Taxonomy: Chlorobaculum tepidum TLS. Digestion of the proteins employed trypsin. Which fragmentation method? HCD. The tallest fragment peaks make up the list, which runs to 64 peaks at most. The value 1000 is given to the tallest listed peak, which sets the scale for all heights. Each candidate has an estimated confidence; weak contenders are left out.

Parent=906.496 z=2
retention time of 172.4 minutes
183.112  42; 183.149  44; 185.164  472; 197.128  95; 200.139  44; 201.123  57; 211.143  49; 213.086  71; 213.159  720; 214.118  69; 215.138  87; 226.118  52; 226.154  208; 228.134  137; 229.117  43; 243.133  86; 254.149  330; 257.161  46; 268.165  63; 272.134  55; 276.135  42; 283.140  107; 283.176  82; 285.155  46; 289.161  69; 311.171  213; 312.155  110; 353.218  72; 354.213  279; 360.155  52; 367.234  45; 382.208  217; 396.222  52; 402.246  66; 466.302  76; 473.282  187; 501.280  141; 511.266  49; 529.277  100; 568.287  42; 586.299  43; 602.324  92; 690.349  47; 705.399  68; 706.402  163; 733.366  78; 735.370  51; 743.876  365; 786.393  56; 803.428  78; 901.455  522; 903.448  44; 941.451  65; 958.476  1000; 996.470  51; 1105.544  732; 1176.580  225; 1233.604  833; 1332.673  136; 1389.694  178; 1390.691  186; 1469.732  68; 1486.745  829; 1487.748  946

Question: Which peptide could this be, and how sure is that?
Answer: VLIPGVGAFGPAMEALNR - 99%

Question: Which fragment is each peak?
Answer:
IP-CO internal 183.149
a2 185.164
LN-CO internal 200.139
IP internal 211.143
b2 213.159
GVG internal 214.118
GPA internal 226.118
LN internal 228.134
PGV internal 254.149
IPG internal 268.165
y2-NH3 272.134
GAF internal 276.135
GVGA internal 285.155
y2 289.161
PGVG internal 311.171
IPGV internal 367.234
PGVGA internal 382.208
y3 402.246
y4 473.282
PGVGAF internal 529.277
y5 602.324
y6 733.366
y15-NH3^2+ 735.370
y15^2+ 743.876
y7-H2O 786.393
y8 901.455
y9-NH3 941.451
y9 958.476
y10 1105.544
y11 1176.580
y12 1233.604
y13 1332.673
y14 1389.694
y14 13C 1390.691
y15 1486.745
y15 13C 1487.748

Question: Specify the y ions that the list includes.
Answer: y2, y3, y4, y5, y6, y8, y9, y10, y11, y12, y13, y14 and y15.

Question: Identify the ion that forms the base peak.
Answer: The peak at m/z 958.476 comes from y9, that is, the last 9 residues (GPAMEALNR), charge 1+.

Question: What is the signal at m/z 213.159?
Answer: The identity of the m/z 213.159 peak is b2: the first 2 residues (VL), charge 1+.